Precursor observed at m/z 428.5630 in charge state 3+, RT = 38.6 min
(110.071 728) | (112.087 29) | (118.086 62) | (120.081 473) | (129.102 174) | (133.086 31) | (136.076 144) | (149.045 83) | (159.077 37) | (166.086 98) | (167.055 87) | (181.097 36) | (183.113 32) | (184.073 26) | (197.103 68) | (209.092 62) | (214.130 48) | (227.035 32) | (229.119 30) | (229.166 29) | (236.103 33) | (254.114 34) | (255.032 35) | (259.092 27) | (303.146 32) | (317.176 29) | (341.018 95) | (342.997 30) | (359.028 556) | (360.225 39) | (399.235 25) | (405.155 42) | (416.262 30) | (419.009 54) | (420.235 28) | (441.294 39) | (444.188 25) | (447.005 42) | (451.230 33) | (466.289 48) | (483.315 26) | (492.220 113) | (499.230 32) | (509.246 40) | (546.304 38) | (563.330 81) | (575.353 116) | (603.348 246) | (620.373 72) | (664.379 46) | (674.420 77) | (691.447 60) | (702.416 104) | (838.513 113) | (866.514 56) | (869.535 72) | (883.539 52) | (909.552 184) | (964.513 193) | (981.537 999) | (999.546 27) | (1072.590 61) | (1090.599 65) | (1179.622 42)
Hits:
#1 GRIRHVFDHF | confident, 99%
Elemental formula: C59H86N20O13
Mass error: -0.9 ppm
Backbone bonds with an ion: 7 of 9
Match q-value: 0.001
Taxon: Homo sapiens
Precursor neutral mass: 1282.667 Da
Order not shown by the fragments: G1-R2, I3-R4
Peak annotations: imm(H) (110.071), imm(R-NH3) (112.087), imm(F) (120.081), y1 (166.086), b2-NH3 (197.103), b2 (214.130), y2 (303.146), b6++ (360.225), b4-NH3 (466.289), b4 (483.315), int(HVFD) (499.230), b5-NH3 (603.348), b5 (620.373), b6-NH3 (702.416), a7 (838.513), b7 (866.514), b8-NH3 (964.513), b8 (981.537)

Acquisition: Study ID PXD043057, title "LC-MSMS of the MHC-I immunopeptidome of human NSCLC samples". Sampled organism(s): Homo sapiens. The sample: material: lung tumor tissue; clinical group: non-small cell lung carcinoma; extract: MHC class I immunoprecipitation (W6/32), eluted peptides. Enzyme: none (no digestion step). The instrument in this experiment was orbitrap.